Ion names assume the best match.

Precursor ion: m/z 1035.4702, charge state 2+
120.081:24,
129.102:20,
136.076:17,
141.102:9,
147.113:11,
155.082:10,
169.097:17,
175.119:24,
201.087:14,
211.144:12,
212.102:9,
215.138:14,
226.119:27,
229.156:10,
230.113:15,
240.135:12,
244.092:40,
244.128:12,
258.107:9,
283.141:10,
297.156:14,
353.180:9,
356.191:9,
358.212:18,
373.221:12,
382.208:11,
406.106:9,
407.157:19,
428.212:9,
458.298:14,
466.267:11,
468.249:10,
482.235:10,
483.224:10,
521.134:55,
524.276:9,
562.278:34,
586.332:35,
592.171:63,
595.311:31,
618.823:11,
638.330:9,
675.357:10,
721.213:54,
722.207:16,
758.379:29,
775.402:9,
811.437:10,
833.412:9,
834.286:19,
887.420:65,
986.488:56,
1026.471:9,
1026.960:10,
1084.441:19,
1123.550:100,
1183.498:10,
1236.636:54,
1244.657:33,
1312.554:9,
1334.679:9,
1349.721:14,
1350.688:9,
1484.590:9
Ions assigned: immonium F (120.08); y1 (175.12); int(AE) (201.09); int(NP) (212.10); y3-NH3 (356.19); y3 (373.22); b3 (406.11); b4 (521.13); y10++ (562.28); y5 (586.33); b5 (592.17); y11++ (618.82); y12++ (675.36); b6 (721.21); y7 (758.38); y14++ (775.40); y8 (887.42); y9 (986.49); precursor-H2O++ (1026.47); precursor-NH3++ (1026.96); b9 (1084.44); y10 (1123.55); b10 (1183.50); y11 (1236.64); b11 (1312.55); y12 (1349.72); b13 (1484.59)
Proposed peptide: C(pyrocam)FDDAEIIHVEGDVNPTR
Estimated confidence: likely, 70%
Close rivals: another sequence or form, unlikely, 30%

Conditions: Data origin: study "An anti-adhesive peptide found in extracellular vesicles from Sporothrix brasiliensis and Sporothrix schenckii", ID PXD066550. Sample origin: Sporothrix sp. Digest: trypsin. Acquisition details: instrument Orbitrap Exploris 480, fragmentation HCD.